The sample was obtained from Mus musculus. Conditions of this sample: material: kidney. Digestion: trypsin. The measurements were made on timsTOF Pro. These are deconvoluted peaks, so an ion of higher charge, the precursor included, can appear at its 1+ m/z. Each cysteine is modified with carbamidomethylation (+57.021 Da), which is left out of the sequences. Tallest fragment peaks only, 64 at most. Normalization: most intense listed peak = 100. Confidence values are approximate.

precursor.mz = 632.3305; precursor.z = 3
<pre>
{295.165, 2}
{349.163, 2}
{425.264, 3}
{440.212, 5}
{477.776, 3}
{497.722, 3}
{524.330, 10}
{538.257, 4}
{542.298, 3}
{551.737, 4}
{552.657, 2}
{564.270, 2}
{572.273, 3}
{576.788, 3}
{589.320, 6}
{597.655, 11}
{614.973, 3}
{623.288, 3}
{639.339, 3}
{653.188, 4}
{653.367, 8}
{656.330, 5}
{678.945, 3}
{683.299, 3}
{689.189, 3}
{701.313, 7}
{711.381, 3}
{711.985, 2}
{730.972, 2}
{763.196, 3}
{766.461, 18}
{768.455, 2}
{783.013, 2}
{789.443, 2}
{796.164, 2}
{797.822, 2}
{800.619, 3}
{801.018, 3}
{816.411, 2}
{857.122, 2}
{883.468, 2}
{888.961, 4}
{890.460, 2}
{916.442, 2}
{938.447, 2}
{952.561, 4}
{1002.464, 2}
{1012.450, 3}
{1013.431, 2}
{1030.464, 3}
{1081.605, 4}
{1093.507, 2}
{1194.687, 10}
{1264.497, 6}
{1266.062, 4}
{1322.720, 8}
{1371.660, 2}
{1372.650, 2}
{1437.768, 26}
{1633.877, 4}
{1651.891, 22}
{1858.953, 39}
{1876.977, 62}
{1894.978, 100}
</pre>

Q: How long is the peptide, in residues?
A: Number of residues: 15.

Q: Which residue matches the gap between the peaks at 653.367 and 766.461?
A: A gap of 113.094 fits leucine or isoleucine (L/I), residue mass 113.084.

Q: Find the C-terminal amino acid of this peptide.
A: Arginine, symbol R.

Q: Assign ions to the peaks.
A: 425.264 y3, 524.330 y4, 653.367 y5, 766.461 y6, 952.561 y8, 1081.605 y9, 1194.687 y10, 1322.720 y11, 1437.768 y12, 1651.891 y13, 883.468 y14++, 589.320 y14+++, 701.313 b5, 1030.464 b8, 1371.660 b11, 1633.877 y13-H2O, 440.212 b3-H2O, 683.299 b5-H2O, 1012.450 b8-H2O, 1013.431 b8-NH3, 1894.978 prec

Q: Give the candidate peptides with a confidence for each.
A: ENK(hib)DQLESVLEVLHR, probability 0.85